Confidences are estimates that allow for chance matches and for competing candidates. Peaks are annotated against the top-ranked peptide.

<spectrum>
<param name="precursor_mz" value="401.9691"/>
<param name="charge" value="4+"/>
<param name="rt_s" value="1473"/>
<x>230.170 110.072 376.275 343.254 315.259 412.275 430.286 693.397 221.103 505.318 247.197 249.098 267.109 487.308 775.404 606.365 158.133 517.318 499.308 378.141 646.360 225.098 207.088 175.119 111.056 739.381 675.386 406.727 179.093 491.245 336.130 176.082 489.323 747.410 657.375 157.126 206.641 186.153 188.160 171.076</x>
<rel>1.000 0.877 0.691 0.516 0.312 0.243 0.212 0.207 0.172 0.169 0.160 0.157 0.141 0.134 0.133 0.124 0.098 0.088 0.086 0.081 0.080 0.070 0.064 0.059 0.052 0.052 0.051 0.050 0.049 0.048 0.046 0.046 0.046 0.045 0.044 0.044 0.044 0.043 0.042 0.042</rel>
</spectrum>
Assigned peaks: 376.275 [y1]; 505.318 [y2]; 606.365 [y3]; 693.397 [y4]; 343.254 [b1]; 430.286 [b2]; 517.318 [b3]; 646.360 [b4]; 775.404 [b5]; 487.308 [y2-H2O]; 675.386 [y4-H2O]; 406.727 [y5-H2O++]; 412.275 [b2-H2O]; 499.308 [b3-H2O]; 491.245 [b7-H2O++]; 315.259 [a1]; 489.323 [a3]; 747.410 [a5]; 207.088 [internal HS-H2O]; 225.098 [internal HS]; 249.098 [internal EH-H2O]; 267.109 [internal EH]; 110.072 [Imm-H]; 230.170 [cleaved tag]
Candidate: [TMT6plex]-LSSEEHSTEK[TMT6plex]
How sure: 99%
Modified residues: a TMT 6/10/11-plex tag on the N-terminus and a TMT 6/10/11-plex tag on K10
Molecular formula: C62[13C]8H115N15[15N]2O25
Matched intensity: 84%
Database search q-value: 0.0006
Protein's organism: Pisum sativum
Peptide ends: one end was not made by the enzyme
Residues whose order the peaks leave open: none

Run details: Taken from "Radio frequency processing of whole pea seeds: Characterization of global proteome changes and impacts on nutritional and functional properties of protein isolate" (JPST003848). organism=Lathyrus oleraceus subsp. oleraceus. Recorded for this sample: material: seed protein isolate. Digestion: trypsin. Fragmentation by HCD; spectra measured on Q Exactive.